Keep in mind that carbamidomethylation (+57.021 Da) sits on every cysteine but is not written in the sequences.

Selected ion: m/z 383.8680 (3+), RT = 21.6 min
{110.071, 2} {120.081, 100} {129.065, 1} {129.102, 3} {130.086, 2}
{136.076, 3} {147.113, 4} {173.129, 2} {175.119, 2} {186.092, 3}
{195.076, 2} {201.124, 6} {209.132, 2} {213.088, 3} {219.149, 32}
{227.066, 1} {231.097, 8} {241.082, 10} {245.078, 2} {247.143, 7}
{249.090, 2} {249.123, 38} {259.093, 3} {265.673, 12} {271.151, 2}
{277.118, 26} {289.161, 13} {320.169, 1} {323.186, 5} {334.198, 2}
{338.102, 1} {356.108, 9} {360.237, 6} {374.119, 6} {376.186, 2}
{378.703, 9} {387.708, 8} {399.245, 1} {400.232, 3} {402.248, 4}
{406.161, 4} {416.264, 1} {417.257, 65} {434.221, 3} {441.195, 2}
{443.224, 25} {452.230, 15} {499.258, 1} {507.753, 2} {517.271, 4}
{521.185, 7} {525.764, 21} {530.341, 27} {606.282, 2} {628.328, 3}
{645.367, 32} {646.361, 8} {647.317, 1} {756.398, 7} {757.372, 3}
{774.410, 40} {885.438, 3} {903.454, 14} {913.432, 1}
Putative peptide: VFEEDIGGRK [99%]
Precursor error: -0.4 ppm
Cleavages seen: 8 of 9
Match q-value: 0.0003
Measured neutral mass: 1148.582 Da
Identified fragments:
* 120.081 = Imm-F
* 129.102 = y1-H2O
* 130.086 = y1-NH3
* 147.113 = y1
* 209.132 = y4++
* 219.149 = a2
* 227.066 = int ED-H2O
* 231.097 = int EE-CO
* 241.082 = int EE-H2O
* 245.078 = int ED
* 247.143 = b2
* 249.123 = int FE-CO
* 259.093 = int EE
* 265.673 = y5++
* 271.151 = int GGR
* 277.118 = int FE
* 323.186 = y6++
* 356.108 = int EED-H2O
* 360.237 = y3
* 374.119 = int EED
* 376.186 = b3
* 378.703 = y7-H2O++
* 387.708 = y7++
* 399.245 = y4-H2O
* 400.232 = y4-NH3
* 406.161 = int FEE
* 417.257 = y4
* 443.224 = y8-H2O++
* 452.230 = y8++
* 521.185 = int FEED
* 525.764 = y9++
* 530.341 = y5
* 645.367 = y6
* 756.398 = y7-H2O
* 774.410 = y7
* 885.438 = y8-H2O
* 903.454 = y8

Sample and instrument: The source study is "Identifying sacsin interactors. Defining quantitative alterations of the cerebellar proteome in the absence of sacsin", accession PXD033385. The study covers Homo sapiens and Mus musculus. The sample: strain: C57BL/6; material: cerebellum; genotype: Sacs knockout; extract: whole tissue lysate (8 M urea); method: Orbitrap Exploris 480. The digest was prepared with trypsin. Fragmentation was done with HCD.